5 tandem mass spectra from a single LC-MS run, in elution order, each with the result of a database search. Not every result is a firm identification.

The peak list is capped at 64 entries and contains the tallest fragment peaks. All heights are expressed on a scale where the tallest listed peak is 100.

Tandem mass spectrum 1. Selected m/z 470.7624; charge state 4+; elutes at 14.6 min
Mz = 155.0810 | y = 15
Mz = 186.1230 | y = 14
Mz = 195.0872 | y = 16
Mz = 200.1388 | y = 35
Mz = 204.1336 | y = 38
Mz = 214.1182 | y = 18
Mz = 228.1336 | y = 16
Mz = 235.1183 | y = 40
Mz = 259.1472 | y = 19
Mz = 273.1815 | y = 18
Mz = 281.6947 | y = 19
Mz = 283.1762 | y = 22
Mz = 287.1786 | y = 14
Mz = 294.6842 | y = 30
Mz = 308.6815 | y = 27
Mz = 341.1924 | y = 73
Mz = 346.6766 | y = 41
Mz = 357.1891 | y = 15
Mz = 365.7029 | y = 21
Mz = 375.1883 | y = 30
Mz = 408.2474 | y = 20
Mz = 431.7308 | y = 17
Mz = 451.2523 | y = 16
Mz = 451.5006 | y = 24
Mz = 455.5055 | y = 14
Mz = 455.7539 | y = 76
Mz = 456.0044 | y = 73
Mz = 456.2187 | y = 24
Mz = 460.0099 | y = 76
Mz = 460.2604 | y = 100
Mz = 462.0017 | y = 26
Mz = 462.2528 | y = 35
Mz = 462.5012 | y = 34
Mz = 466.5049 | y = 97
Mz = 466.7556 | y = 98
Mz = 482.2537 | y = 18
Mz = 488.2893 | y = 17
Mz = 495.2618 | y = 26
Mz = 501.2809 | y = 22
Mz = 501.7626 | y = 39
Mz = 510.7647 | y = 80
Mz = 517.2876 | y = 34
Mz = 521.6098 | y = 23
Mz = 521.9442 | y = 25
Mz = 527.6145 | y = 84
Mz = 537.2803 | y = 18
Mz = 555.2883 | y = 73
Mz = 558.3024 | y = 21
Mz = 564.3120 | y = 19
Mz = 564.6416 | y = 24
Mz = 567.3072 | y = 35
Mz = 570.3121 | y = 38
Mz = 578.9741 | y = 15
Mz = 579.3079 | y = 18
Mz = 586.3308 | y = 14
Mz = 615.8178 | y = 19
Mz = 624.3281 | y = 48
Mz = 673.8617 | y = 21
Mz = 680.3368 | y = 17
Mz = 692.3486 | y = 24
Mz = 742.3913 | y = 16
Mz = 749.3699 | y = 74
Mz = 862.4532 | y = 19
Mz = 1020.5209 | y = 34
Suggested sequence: [+43.0058]-KKPHVNIGTIGHVDHGK
Chance of being right: 50%
Other candidates: K[+43.0058]KPHVNIGTIGHVDHGK, probability 25%; KK[+43.0058]PHVNIGTIGHVDHGK, probability 15%
Annotation (top candidate): 204.1336 y2, 341.1924 y3, 456.2187 y4, 555.2883 y5, 692.3486 y6, 346.6766 y6(2+), 749.3699 y7, 375.1883 y7(2+), 862.4532 y8, 431.7308 y8(2+), 482.2537 y9(2+), 1020.5209 y10, 510.7647 y10(2+), 567.3072 y11(2+), 624.3281 y12(2+), 673.8617 y13(2+), 742.3913 y14(2+), 495.2618 y14(3+), 527.6145 y15(3+), 570.3121 y16(3+), 186.1230 y2-18, 537.2803 y5-18, 501.7626 y10-18(2+), 558.3024 y11-18(2+), 615.8178 y12-17(2+), 283.1762 b2-17, 517.2876 b4-17, 259.1472 b4-17(2+), 308.6815 b5-17(2+), 365.7029 b6-17(2+), 501.2809 b9-17(2+), 586.3308 b11-17(2+), 466.5049 parent-17(4+), 195.0872 internal-GH, 200.1388 internal-NI-28, 214.1182 internal-VN, 228.1336 internal-NI, 235.1183 internal-PH, 466.7556 parent-17(4+) M+1

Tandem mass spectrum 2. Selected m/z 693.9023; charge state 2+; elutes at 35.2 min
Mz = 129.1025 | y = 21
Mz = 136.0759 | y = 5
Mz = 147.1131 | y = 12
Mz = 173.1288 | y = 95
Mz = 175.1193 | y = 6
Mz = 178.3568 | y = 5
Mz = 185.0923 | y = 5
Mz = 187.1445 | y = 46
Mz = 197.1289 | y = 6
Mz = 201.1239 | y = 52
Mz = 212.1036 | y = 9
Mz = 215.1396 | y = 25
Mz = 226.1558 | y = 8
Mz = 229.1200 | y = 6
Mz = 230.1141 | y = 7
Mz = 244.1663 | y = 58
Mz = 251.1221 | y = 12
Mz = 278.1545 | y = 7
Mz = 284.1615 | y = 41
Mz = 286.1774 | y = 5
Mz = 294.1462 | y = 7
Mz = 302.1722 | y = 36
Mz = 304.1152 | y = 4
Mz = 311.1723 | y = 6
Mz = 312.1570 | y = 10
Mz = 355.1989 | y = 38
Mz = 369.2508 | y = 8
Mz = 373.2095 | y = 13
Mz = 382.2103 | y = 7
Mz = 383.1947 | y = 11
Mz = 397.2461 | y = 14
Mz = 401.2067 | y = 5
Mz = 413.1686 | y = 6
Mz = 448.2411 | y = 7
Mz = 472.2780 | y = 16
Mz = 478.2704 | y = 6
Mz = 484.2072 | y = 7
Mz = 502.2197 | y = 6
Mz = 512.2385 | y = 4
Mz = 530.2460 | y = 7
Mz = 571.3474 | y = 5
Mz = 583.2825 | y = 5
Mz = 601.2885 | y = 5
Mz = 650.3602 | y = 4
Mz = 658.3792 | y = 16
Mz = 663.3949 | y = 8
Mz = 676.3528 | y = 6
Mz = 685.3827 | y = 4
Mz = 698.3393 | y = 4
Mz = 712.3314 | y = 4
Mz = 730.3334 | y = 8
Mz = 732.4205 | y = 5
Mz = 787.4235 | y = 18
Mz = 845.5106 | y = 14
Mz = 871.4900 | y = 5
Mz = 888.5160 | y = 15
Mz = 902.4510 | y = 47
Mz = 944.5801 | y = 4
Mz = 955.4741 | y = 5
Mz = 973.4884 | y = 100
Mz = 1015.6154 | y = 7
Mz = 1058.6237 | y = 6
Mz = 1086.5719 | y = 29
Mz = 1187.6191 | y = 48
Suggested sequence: QTVAVGVIK[+43.0058]SVDK
Chance of being right: 40%
Other candidates: nothing close
Annotation: 147.1131 y1, 448.2411 y4, 732.4205 y6, 888.5160 y8, 1058.6237 y10, 230.1141 b2, 129.1025 y1-18, 871.4900 y8-17, 212.1036 b2-18, 311.1723 b3-18, 312.1570 b3-17, 382.2103 b4-18, 383.1947 b4-17, 685.3827 parent-17(2+)

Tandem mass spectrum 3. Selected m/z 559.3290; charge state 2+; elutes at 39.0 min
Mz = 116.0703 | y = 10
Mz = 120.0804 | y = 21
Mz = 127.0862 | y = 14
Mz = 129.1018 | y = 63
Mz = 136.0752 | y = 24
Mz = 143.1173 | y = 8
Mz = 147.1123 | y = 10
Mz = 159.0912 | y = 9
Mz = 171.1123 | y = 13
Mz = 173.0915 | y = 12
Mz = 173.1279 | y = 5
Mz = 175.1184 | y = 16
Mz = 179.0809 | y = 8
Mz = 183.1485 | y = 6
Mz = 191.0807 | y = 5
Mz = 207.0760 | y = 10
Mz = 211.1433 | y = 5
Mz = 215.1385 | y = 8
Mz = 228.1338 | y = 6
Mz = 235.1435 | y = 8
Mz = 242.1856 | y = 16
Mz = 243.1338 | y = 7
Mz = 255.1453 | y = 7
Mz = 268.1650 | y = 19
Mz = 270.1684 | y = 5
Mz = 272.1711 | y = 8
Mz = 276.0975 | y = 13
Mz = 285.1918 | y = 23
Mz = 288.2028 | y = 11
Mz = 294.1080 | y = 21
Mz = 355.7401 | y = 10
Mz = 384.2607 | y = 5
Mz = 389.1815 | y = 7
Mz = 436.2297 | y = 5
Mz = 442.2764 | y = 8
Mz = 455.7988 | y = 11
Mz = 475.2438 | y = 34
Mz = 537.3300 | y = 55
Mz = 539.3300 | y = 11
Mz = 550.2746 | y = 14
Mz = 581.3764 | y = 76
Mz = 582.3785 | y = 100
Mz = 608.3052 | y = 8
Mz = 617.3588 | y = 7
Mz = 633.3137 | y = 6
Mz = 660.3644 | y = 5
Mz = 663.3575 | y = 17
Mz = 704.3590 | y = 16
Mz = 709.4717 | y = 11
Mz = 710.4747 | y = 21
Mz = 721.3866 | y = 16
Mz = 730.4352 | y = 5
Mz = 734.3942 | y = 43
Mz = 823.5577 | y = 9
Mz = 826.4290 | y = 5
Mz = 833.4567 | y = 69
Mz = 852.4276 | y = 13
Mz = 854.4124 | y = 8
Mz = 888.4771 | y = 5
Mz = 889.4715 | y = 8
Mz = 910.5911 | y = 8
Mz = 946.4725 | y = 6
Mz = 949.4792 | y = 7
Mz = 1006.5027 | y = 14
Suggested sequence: [+43.0058]-LKVAINGFGR
Chance of being right: 30%
Other candidates: [+43.0058]-IKVAINGFGR, probability 30%; LK[+43.0058]VAINGFGR, probability 30%
Annotation (top candidate): 175.1184 y1, 436.2297 y4, 550.2746 y5, 663.3575 y6, 734.3942 y7, 833.4567 y8, 285.1918 b2, 384.2607 b3, 268.1650 b2-17, 129.1018 a1, 120.0804 Imm-F

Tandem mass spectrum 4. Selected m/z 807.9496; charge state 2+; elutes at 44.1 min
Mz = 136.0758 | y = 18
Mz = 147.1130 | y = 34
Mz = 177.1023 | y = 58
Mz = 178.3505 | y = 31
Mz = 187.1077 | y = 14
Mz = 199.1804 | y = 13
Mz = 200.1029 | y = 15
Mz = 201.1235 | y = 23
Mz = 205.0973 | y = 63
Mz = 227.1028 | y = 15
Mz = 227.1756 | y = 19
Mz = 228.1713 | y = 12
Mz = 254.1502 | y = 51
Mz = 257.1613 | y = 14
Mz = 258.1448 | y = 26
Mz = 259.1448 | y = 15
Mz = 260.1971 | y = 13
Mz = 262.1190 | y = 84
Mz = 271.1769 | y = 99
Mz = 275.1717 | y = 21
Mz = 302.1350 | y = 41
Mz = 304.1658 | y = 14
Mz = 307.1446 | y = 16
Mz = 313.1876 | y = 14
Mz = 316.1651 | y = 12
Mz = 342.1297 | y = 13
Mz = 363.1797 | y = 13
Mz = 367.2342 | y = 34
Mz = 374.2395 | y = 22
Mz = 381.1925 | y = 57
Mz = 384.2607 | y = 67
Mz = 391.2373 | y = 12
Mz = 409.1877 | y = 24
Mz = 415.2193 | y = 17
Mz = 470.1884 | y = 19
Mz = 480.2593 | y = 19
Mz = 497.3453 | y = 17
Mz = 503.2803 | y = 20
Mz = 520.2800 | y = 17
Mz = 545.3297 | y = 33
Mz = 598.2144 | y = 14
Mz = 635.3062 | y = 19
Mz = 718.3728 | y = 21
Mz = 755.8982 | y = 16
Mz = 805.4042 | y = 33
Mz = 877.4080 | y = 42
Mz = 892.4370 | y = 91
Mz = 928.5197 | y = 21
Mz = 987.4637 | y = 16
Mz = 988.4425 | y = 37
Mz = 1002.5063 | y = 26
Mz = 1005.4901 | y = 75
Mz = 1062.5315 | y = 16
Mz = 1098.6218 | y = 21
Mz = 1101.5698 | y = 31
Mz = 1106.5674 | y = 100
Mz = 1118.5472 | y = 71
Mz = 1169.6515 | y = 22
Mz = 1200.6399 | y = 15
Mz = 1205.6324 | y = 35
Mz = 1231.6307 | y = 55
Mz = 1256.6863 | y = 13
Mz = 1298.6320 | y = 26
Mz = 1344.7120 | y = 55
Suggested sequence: [+43.0058]-VKLLIQNQDEMIK
Chance of being right: 45%
Other candidates: VK[+43.0058]LLIQNQDEMLK, probability 40%; [+43.0058]-VKLLIQNQDEMLK, probability 5%
Annotation (top candidate): 147.1130 y1, 260.1971 y2, 391.2373 y3, 520.2800 y4, 635.3062 y5, 877.4080 y7, 1118.5472 y9, 1231.6307 y10, 1344.7120 y11, 271.1769 b2, 384.2607 b3, 497.3453 b4, 987.4637 y8-18, 988.4425 y8-17, 254.1502 b2-17, 367.2342 b3-17

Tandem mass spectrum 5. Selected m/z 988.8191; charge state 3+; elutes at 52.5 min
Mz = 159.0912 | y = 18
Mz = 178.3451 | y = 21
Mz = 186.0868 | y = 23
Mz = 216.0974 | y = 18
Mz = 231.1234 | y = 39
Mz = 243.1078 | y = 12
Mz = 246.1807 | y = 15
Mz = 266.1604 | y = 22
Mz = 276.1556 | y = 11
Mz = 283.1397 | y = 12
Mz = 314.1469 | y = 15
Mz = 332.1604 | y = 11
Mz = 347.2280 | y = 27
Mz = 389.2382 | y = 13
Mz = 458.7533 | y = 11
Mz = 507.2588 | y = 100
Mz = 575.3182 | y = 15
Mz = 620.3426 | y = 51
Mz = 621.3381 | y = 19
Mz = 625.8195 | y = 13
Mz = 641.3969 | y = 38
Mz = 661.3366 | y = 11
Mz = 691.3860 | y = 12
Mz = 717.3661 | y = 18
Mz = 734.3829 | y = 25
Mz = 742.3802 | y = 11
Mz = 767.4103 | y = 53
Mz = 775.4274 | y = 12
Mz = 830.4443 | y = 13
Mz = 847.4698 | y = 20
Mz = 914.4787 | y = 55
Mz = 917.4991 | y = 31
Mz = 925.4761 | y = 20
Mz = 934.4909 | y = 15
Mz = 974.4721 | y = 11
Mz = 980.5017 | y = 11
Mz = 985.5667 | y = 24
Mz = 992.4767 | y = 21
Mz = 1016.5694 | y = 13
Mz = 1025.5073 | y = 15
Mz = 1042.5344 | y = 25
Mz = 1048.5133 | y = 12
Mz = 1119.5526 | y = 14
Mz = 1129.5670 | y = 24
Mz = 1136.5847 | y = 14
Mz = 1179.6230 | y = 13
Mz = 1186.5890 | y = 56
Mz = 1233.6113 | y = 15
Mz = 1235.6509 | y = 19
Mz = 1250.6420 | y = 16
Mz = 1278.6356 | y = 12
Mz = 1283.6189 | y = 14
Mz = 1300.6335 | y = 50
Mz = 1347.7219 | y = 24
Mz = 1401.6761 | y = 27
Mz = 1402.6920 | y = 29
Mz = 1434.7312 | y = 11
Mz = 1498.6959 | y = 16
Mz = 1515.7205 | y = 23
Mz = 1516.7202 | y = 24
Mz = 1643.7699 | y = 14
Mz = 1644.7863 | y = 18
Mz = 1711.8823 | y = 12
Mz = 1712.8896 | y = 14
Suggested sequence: unassigned

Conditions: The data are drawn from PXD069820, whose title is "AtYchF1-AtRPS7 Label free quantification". Sample species: Arabidopsis thaliana. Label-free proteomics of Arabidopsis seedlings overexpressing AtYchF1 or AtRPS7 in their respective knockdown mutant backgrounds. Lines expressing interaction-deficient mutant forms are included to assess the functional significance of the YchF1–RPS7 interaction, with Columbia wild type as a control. The sample: material: whole seedlings; time: 11 days old. The digest was prepared with trypsin. These are HCD spectra acquired on Orbitrap Fusion Lumos.